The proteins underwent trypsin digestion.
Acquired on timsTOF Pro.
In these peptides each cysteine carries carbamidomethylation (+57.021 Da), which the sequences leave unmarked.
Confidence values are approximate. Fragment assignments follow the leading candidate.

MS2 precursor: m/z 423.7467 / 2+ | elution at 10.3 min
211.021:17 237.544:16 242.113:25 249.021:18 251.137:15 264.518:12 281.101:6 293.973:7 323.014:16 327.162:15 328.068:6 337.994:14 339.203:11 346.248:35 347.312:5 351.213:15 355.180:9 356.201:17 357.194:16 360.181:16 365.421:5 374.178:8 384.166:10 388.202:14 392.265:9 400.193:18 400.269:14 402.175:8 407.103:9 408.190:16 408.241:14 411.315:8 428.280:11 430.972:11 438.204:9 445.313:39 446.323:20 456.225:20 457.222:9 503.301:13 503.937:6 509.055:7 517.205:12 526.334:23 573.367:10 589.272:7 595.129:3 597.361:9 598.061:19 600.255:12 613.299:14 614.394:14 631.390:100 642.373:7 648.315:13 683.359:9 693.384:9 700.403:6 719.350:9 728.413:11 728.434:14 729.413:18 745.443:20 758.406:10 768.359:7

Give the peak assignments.
631.390 y5, 445.313 y4, 346.248 y3, 745.443 y6, 357.194 int(WVA), 428.280 y4-NH3, 728.413 y6-NH3, 384.166 b3-H2O, 683.359 b6-NH3, 374.178 a3, 402.175 b3

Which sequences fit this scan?
TNWVAKK
How sure: good

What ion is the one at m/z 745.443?
What appears at m/z 745.443 is y6, namely the last 6 residues (NWVAKK), charge 1+.

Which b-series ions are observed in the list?
b3.